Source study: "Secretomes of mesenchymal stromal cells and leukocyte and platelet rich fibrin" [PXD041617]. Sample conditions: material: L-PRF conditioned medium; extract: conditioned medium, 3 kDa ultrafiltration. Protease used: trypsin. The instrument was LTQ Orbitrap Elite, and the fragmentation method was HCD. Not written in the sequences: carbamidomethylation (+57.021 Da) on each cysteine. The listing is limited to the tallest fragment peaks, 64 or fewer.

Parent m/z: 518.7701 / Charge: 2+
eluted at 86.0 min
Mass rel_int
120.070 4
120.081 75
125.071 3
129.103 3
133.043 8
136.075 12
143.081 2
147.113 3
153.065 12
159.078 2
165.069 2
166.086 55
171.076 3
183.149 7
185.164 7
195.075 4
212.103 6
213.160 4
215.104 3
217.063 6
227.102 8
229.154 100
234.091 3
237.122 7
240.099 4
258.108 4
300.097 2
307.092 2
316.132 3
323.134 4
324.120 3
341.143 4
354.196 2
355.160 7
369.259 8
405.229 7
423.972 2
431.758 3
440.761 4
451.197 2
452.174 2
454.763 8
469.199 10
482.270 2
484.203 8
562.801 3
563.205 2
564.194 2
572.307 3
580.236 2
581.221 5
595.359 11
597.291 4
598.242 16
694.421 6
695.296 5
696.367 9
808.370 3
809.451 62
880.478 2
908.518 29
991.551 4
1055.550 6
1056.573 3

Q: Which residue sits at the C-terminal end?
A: Leucine or isoleucine, L/I.

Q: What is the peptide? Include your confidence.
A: NPEQEPIPI - 0.99

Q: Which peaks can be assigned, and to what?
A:
195.075  b2-NH3
212.103  b2
229.154  y2
323.134  b3-H2O
324.120  b3-NH3
341.143  b3
355.160  int. PEQ
451.197  b4-H2O
452.174  b4-NH3
469.199  b4
484.203  int. PEQE
580.236  b5-H2O
581.221  b5-NH3
598.242  b5
695.296  b6
808.370  b7

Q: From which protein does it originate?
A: Rho GTPase-activating protein 1 (ARHGAP1, Q07960), residues 253 to 261.